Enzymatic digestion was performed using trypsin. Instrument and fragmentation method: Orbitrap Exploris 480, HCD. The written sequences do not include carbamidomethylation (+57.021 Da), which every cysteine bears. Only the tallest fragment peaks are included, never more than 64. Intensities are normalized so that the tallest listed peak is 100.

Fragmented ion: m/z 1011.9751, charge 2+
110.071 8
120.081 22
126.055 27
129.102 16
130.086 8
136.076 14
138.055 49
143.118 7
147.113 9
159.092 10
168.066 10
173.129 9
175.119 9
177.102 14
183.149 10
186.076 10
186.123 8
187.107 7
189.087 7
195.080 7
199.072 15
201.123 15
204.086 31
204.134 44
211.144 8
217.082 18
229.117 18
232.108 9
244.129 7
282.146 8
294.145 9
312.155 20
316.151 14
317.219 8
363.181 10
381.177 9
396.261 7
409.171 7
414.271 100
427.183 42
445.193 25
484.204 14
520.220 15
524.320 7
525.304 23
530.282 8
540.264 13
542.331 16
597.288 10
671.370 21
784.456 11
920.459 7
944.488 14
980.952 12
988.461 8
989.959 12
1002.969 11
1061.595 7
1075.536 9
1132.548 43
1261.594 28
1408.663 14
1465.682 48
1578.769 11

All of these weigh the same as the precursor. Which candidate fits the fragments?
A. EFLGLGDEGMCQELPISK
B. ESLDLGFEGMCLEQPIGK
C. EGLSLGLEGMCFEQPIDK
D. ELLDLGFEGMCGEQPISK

The answer is B.

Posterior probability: 99%
Peak annotations: y1 147.113, y2 204.134, y3 317.219, y4 414.271, y5 542.331, y6 671.370, y7 784.456, y8 944.488, y9 1075.536, y10 1132.548, y11 1261.594, y12 1408.663, y13 1465.682, y14 1578.769, b2 217.082, b4 445.193, y1-H2O 129.102, y1-NH3 130.086, y2-H2O 186.123, y2-NH3 187.107, y4-H2O 396.261, y5-NH3 525.304, b2-H2O 199.072, b3-H2O 312.155, b4-H2O 427.183, b5-H2O 540.264, b6-H2O 597.288, a2 189.087, p-H2O²⁺ 1002.969, internal SL-CO 173.129, internal PI-CO 183.149, internal SL 201.123, internal PI 211.144, internal LD 229.117, internal SLD 316.151, imm F 120.081